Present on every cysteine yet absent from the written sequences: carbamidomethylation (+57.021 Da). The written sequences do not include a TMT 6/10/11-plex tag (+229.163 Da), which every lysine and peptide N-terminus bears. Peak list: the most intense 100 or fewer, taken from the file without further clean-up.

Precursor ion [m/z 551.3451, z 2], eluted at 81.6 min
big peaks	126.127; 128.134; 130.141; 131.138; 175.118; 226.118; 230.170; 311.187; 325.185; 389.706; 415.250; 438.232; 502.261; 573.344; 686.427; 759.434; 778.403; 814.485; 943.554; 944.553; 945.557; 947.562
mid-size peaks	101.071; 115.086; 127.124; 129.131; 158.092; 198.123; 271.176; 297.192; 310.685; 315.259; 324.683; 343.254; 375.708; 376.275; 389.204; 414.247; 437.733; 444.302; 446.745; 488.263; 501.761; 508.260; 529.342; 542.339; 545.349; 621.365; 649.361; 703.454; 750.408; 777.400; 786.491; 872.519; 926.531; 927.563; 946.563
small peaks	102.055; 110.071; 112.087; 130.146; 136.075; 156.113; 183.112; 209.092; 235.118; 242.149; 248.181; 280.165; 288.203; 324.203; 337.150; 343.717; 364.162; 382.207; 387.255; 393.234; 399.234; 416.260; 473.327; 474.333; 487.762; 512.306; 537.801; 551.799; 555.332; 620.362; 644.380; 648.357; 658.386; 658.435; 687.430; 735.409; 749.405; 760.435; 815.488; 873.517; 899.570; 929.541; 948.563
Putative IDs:
* LTELQLR (99%)
PTMs: only the fixed ones
Chemical formula: C46[13C]4H89N12[15N]O14
Monoisotopic mass: 1100.6756 Da
Mass error: -0.0 ppm
Bonds covered: 6 of 6
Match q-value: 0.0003
Measured neutral mass: 1100.676 Da
Peaks accounted for:
573.34	b3
814.49	b5
131.14	tag reporter
230.17	tag ion
126.13	tag reporter
130.14	tag reporter
175.12	y1
686.43	b4
128.13	tag reporter
759.43	y6
529.34	y4
127.12	tag reporter
129.13	tag reporter
343.25	b1
927.56	b6
158.09	y1-17
542.34	precursor-18^2
271.18	y2-17
315.26	a1
786.49	a5
101.07	Q immonium
545.35	a3
444.30	b2
658.39	y5
815.49	b5 M+1
288.20	y2
760.44	y6 M+1
899.57	a6
416.26	y3
658.44	a4
102.06	E immonium
555.33	b3-18
399.23	y3-17
112.09	R-17 immonium
130.15	tag reporter
687.43	b4 M+1

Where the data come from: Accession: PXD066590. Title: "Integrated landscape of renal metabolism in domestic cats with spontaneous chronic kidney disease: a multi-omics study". Organism(s): Felis catus. Sample conditions: material: kidney cortex. Enzyme used for proteolysis: trypsin. Run on Orbitrap Fusion Lumos.